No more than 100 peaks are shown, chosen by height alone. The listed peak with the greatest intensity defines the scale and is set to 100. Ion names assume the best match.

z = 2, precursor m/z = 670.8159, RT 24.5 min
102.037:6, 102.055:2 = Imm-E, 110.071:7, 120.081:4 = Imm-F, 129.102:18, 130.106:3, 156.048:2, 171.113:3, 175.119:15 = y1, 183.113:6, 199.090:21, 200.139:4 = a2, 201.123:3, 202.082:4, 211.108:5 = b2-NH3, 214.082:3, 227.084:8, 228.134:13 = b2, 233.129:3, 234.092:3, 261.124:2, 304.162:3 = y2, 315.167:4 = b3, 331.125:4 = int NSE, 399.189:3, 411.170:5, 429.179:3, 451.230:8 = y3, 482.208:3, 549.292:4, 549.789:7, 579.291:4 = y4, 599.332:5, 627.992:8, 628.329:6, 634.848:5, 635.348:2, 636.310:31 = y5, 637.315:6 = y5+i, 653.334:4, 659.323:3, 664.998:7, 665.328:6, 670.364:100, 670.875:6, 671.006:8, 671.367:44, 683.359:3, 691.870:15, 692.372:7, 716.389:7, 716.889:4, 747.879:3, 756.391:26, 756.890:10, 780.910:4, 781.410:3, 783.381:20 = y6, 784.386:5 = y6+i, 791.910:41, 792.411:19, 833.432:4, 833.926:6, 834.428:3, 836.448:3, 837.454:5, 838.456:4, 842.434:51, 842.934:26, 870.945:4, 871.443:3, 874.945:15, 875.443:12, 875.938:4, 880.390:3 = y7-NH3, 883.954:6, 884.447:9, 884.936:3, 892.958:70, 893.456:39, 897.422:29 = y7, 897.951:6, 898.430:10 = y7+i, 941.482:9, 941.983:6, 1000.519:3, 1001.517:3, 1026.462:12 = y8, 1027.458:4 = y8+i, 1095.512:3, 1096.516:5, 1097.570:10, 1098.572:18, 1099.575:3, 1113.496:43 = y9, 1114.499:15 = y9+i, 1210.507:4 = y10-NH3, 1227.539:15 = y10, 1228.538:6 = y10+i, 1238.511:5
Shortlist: {"INSENFGQFER": "99%"}
Mods: none; Matched intensity: 25%; Order not shown by the fragments: none

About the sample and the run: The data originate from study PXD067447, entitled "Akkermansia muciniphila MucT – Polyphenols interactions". The sample originates from Akkermansia muciniphila ATCC BAA-835. Conditions of this sample: strain: MucT (ATCC BAA-835); material: cells; medium: basal medium; treatment: vehicle control; time: 21 h. enzyme=trypsin. Acquisition details: instrument Orbitrap Exploris 480, fragmentation HCD.